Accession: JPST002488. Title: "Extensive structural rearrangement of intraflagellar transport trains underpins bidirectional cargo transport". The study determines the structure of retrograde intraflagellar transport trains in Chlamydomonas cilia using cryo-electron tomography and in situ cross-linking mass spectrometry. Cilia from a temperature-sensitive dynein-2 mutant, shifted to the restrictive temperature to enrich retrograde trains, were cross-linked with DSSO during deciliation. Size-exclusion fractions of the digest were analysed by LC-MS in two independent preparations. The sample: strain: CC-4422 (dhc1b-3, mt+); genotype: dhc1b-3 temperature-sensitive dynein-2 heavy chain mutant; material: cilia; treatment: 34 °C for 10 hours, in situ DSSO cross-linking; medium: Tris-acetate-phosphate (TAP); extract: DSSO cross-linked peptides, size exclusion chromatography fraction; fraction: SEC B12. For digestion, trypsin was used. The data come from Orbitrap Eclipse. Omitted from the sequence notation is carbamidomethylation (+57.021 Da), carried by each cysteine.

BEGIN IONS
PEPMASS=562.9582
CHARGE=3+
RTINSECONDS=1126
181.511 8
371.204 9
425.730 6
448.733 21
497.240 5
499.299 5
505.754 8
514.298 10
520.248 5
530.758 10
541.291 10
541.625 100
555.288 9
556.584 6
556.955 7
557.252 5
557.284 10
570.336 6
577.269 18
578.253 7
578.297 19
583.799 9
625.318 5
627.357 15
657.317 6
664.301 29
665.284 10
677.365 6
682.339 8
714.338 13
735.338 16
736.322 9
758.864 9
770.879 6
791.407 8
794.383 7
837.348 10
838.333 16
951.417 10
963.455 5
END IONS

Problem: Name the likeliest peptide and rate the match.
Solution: RVDKAGPGDNVGM[Oxidation]NIK [very strong, 99%]

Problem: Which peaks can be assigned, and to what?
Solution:
541.63,parent-CH4SO+++
448.73,b9++
578.30,y5
627.36,b6
714.34,b14++
530.76,y10++
557.28,parent-NH3+++
514.30,y5-CH4SO
371.20,b3
583.80,b12++
555.29,b11++
505.75,b10++
791.41,y7
556.96,parent-H2O+++
570.34,b5
677.37,y6
770.88,b15++
657.32,b13++
497.24,b10-NH3++
963.46,y9
499.30,b4

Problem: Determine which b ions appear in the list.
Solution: b3, b4, b5, b6, b9, b10, b11, b12, b13, b14 and b15.

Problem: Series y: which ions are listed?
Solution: y5, y6, y7, y9 and y10.